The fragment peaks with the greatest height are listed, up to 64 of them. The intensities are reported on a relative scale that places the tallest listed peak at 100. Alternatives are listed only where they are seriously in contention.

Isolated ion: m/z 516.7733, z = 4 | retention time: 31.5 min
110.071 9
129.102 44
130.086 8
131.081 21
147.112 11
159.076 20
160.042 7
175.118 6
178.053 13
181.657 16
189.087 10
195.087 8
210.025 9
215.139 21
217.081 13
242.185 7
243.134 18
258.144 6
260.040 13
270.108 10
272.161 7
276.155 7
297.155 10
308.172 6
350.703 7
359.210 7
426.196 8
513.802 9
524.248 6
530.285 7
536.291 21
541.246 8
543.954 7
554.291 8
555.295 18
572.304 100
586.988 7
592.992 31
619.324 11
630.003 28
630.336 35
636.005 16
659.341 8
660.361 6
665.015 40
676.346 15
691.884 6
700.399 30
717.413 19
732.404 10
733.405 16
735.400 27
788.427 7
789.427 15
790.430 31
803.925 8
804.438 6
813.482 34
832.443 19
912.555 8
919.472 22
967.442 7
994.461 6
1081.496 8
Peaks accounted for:
- y1, 147.112
- y2, 276.155
- y5, 572.304
- y6, 700.399
- y6^2, 350.703
- y7, 813.482
- y8, 912.555
- y9^2, 513.802
- y12^2, 691.884
- y13^2, 735.400
- y14^2, 803.925
- y14^3, 536.291
- y15^2, 832.443
- y15^3, 555.295
- y16^3, 592.992
- y17^3, 636.005
- y18^3, 665.015
- b2, 159.076
- b16^3, 554.291
- y1-18, 129.102
- y1-17, 130.086
- y2-18, 258.144
- b3-18, 270.108
- a2, 131.081
- internal-SE-28, 189.087
- internal-GH, 195.087
- internal-EL-28, 215.139
- internal-SE, 217.081
- internal-LK, 242.185
- internal-EL, 243.134
- internal-PAQ, 297.155
- internal-LGH, 308.172
- internal-PAQE, 426.196
- imm(H), 110.071
Leading candidate: ASELGHSLNENVLKPAQEK
Confidence in the match: confident
Elemental formula: C88H146N26O31; Monoisotopic mass: 2063.0647 Da; Explained intensity: 63%; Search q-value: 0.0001; Organism: Mus musculus; Observed mass: 2063.064 Da

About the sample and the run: Species of origin: Mus musculus. Sample conditions: material: keratinocytes; genotype: Cre-inducible TurboID-MAP3K1 transgenic. Proteins were digested with trypsin. Spectra were recorded on Orbitrap Eclipse using HCD fragmentation.